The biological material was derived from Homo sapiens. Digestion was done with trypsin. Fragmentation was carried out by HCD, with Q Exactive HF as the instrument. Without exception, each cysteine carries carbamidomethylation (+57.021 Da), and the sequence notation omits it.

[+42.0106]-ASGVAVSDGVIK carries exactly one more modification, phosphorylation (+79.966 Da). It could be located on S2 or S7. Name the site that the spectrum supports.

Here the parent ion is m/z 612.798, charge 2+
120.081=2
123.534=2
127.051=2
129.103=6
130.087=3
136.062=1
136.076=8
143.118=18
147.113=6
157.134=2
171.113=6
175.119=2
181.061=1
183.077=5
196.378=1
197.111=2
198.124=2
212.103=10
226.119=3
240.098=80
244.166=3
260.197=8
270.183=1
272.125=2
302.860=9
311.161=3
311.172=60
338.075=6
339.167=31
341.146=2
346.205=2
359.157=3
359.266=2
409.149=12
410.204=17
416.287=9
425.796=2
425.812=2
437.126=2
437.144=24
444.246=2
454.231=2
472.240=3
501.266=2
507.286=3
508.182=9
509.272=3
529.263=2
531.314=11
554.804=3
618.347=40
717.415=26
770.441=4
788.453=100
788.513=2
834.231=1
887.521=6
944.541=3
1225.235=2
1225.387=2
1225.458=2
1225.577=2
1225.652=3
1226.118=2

Putting the modification on S2 matches y_6 at 618.347, y_7 at 717.415 and y_8 at 788.453; putting it on S7 does not. S2 is the modified position, so the peptide reads [+42.0106]-AS[+79.9663]GVAVSDGVIK.

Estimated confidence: 99%
Annotated peaks:
788.453  y_8
240.098  b_3-H3PO4
618.347  y_6
339.167  b_4-H3PO4
717.415  y_7
437.144  b_4
143.118  int. VA-CO
410.204  b_5-H3PO4
409.149  a_4
531.314  y_5
508.182  b_5
416.287  y_4
260.197  y_2
171.113  int. VA
887.521  y_9
129.103  y_1-H2O
147.113  y_1
338.075  b_3
183.077  b_2-H3PO4
770.441  y_8-H2O
130.087  y_1-NH3
509.272  b_6-H3PO4
944.541  y_10
507.286  y_11-H3PO4++
359.157  int. VSDG
359.266  y_3
272.125  int. DGV
270.183  int. VAV